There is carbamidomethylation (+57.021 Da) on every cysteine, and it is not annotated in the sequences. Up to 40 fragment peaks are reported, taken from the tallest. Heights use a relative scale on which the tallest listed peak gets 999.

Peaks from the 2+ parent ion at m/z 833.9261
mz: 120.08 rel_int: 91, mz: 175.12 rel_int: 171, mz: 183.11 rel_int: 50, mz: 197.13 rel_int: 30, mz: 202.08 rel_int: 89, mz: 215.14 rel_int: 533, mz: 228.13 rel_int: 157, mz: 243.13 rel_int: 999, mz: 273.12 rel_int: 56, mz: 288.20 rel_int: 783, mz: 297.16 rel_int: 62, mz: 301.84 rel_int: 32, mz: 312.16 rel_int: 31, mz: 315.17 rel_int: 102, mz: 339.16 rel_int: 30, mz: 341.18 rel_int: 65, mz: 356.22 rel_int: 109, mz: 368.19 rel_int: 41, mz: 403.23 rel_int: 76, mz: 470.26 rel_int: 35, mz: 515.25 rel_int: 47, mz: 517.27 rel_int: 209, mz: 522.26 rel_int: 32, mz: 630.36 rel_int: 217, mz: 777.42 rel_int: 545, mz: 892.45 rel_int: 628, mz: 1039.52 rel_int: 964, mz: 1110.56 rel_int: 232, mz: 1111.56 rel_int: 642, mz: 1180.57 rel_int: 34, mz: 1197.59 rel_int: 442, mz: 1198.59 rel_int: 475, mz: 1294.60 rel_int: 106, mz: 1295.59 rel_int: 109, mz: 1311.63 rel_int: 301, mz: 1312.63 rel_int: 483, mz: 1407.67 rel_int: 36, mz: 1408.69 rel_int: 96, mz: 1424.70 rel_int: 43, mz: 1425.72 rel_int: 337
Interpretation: LELNSAFDFLNDIR [0.99]
Modified residues: none; Calculated monoisotopic mass: 1665.8362 Da; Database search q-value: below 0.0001; Protein: Uncharacterized protein (SMACR_00751, A0A8S8ZXP0); Position in protein: 129-142; Species: Sordaria macrospora; Precursor neutral mass: 1665.838 Da
Labelled peaks: immonium F = 120.08, y1 = 175.12, internal NS = 202.08, a2 = 215.14, internal LN = 228.13, b2 = 243.13, internal NSA = 273.12, y2 = 288.20, internal LNS-H2O = 297.16, internal LNS = 315.17, b3 = 356.22, y3 = 403.23, b4 = 470.26, y4 = 517.27, y5 = 630.36, y6 = 777.42, y7 = 892.45, y8 = 1039.52, y9 = 1110.56, y10-NH3 = 1180.57, y10 = 1197.59, y10 isotope = 1198.59, y11-NH3 = 1294.60, y11-NH3 isotope = 1295.59, y11 = 1311.63, y11 isotope = 1312.63, y12 = 1424.70

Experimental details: The sample was obtained from Sordaria macrospora. Recorded for this sample: strain: R19027 (wild type); genotype: wild type; genome: PRJNA391581; material: mycelium; time: 7 days; medium: BMM liquid medium; method: trypsin digestion, pH 8. The peptides come from proteins digested with trypsin.